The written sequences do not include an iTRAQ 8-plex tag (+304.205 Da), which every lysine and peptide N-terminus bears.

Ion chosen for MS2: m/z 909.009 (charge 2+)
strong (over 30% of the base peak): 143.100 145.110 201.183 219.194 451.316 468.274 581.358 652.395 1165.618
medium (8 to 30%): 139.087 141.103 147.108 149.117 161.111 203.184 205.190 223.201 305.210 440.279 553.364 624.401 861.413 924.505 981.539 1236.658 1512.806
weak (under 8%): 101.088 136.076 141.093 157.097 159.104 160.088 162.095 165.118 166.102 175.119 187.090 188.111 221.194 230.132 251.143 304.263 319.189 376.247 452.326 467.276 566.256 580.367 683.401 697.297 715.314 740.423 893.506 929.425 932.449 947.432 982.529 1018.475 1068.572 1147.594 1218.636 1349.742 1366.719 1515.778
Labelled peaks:
m/z 136.076: imm Y
m/z 305.210: cleaved tag
m/z 440.279: a1
m/z 451.316: y1
m/z 468.274: b1
m/z 553.364: a2
m/z 581.358: b2
m/z 624.401: a3
m/z 652.395: b3
m/z 683.401: y3
m/z 740.423: y4
m/z 893.506: b6
m/z 924.505: y6
m/z 981.539: y7
m/z 1068.572: y8
m/z 1147.594: y9-18
m/z 1165.618: y9
m/z 1218.636: y10-18
m/z 1236.658: y10
m/z 1349.742: y11
m/z 1366.719: b11
Suggested sequence: YLAPSGPSGTMK (very strong)
Elemental formula: C67[13C]14H133N19[15N]2O23S; Backbone bonds with an ion: 9 of 11; Protein match: Fascin (A0A3Q1G616); Taxon: Acanthochromis polyacanthus; Precursor neutral mass: 1816.003 Da; Residues the ladder does not order: P7-S8, T10-M11

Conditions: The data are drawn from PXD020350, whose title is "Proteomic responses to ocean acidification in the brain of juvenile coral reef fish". Species sampled: Acanthochromis polyacanthus. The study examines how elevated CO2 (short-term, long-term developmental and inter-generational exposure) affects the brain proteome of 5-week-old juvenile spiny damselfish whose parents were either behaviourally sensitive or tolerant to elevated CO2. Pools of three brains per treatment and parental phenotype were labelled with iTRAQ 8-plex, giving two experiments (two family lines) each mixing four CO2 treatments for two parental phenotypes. The enzyme used for digestion was trypsin. Spectra from Q Exactive HF.